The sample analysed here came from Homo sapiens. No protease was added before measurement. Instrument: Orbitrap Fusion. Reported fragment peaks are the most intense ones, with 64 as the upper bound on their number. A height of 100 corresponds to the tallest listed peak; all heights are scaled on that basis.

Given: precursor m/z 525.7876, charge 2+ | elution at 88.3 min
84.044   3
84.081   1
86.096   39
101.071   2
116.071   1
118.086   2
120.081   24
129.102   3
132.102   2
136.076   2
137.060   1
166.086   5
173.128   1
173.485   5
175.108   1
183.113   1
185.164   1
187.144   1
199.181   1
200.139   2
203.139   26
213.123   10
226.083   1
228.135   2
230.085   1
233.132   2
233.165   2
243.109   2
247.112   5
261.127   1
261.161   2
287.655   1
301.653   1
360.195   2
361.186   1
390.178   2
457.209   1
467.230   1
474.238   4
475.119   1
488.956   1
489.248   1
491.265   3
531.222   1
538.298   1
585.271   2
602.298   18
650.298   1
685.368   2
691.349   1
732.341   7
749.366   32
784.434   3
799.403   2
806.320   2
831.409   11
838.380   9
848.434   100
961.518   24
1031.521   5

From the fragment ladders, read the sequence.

Neutral mass 1049.561 Da (precursor m/z 525.7876, 2+).

b ladder, starting at 1.007 for a proton, read from the N-terminus:
b2 247.112: +246.105 = possibly M(+15.99) + V
b3 360.195: +113.083 = L/I
b4 474.238: +114.043 = N
b5 602.298: +128.060 = Q
b6 749.366: +147.068 = F
b7 848.434: +99.068 = V
b8 961.518: +113.084 = L/I
Delta (MH+ - H2O - last b): 71.04 = A

Together the steps give (246.105 Da)LNQFVLA, with each open stretch written as its mass. Mass does not tell L from I, so L stands for either.

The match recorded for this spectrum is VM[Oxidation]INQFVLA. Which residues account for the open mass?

The gap of 246.105 is VM[Oxidation], calculated 246.104.
Total: 1049.558 Da calculated, 1049.561 Da from the precursor.

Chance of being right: 0.99
Peak identities:
mz,ion
203.139,y2
247.112,b2
360.195,b3
474.238,b4
602.298,b5
749.366,b6
848.434,b7
961.518,b8
183.113,b2-CH4SO
457.209,b4-NH3
538.298,b5-CH4SO
585.271,b5-NH3
685.368,b6-CH4SO
732.341,b6-NH3
784.434,b7-CH4SO
831.409,b7-NH3
200.139,int IN-CO
228.135,int IN
233.132,int M[Oxidation]I-CO
243.109,int NQ
261.127,int M[Oxidation]I
390.178,int NQF
489.248,int NQFV
84.044,imm(Q-NH3)
86.096,imm(L/I)
101.071,imm(Q)
120.081,imm(F)